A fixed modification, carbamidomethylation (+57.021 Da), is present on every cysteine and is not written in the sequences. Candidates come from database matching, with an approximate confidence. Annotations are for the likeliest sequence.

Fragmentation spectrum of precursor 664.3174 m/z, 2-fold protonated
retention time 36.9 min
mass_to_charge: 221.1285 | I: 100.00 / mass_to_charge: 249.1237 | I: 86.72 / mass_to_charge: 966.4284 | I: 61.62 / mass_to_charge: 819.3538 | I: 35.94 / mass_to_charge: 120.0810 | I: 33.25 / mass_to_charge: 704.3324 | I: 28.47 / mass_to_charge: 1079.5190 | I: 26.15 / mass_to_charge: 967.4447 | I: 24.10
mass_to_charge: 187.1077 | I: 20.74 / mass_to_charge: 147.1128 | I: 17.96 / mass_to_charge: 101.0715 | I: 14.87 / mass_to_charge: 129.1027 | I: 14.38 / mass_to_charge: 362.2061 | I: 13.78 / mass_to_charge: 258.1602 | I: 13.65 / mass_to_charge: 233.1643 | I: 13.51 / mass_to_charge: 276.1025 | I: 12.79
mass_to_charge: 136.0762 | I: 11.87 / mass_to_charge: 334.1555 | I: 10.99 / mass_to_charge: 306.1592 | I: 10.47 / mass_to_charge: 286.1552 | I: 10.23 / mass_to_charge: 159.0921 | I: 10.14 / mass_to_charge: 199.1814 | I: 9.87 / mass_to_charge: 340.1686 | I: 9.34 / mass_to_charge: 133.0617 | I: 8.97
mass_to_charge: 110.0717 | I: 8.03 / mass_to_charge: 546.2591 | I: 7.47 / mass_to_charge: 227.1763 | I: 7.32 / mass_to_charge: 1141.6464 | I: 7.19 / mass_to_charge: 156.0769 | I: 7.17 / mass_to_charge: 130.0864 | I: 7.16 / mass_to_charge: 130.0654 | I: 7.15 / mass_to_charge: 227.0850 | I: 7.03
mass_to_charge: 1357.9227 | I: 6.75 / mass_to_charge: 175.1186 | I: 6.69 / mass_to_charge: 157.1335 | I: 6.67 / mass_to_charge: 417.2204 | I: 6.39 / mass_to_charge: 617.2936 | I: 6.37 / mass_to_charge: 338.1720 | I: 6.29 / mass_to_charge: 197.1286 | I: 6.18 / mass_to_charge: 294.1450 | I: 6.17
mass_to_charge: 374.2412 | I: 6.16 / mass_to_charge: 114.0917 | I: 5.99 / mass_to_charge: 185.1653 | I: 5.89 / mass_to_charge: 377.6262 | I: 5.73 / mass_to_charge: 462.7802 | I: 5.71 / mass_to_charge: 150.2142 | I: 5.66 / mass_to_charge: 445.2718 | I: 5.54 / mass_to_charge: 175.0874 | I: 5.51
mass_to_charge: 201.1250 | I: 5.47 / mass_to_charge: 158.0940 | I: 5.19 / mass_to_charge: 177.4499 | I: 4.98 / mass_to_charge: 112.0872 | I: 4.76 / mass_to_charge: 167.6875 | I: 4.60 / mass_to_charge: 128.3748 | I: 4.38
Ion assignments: y1 at 175.1186, y4 at 417.2204, y5 at 546.2591, y6 at 617.2936, y7 at 704.3324, y8 at 819.3538, y9 at 966.4284, y10 at 1079.5190, b2 at 249.1237, b3 at 362.2061, y1-NH3 at 158.0940, a2 at 221.1285, immonium Q at 101.0715, immonium R-NH3 at 112.0872, immonium F at 120.0810
Peptide: TFIFDSAEQGGR
Estimated confidence: firm
Modified residues: none; Elemental formula: C58H86N16O20; Monoisotopic mass: 1326.6204 Da; Cleavages seen: 8 of 11; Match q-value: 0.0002; Specificity: one end was not made by the enzyme

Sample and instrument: Protease used: trypsin. These are HCD spectra acquired on Q Exactive HF.